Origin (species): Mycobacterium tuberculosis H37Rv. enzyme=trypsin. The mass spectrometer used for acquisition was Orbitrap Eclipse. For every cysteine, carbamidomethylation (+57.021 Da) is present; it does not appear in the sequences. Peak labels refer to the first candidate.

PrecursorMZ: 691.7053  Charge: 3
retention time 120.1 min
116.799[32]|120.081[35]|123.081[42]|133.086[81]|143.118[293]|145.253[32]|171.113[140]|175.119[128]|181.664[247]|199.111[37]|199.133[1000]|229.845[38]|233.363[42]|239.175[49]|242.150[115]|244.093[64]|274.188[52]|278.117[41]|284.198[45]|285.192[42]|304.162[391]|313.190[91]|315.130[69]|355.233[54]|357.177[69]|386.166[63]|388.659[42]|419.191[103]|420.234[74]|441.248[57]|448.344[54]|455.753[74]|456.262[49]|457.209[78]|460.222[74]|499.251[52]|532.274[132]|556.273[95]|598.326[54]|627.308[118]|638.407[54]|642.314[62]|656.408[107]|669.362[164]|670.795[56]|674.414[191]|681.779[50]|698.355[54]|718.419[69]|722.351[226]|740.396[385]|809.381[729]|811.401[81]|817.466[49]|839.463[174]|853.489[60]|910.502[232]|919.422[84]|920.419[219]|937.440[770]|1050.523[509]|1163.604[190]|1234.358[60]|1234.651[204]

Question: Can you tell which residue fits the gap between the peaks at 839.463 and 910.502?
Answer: That is a gap of 71.039, so it matches alanine (A) (residue mass 71.037).

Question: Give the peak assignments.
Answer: 175.119 is y1 | 304.162 is y2 | 419.191 is y3 | 532.274 is y4 | 722.351 is y5 | 809.381 is y6 | 937.440 is y7 | 1050.523 is y8 | 1163.604 is y9 | 1234.651 is y10 | 171.113 is b2 | 284.198 is b3 | 598.326 is b6 | 669.362 is b7 | 740.396 is b8 | 839.463 is b9 | 910.502 is b10 | 919.422 is y7-H2O | 920.419 is y7-NH3 | 460.222 is y7-H2O²⁺ | 143.118 is a2 | 242.150 is int. LQ | 244.093 is int. DQ | 313.190 is int. AAAV | 315.130 is int. DQA | 355.233 is int. ILQ | 357.177 is int. IDQ | 386.166 is int. DQAA

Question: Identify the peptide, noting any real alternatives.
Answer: {"AVIDQAAAVAILQSW(kyn)LDER": "90%"}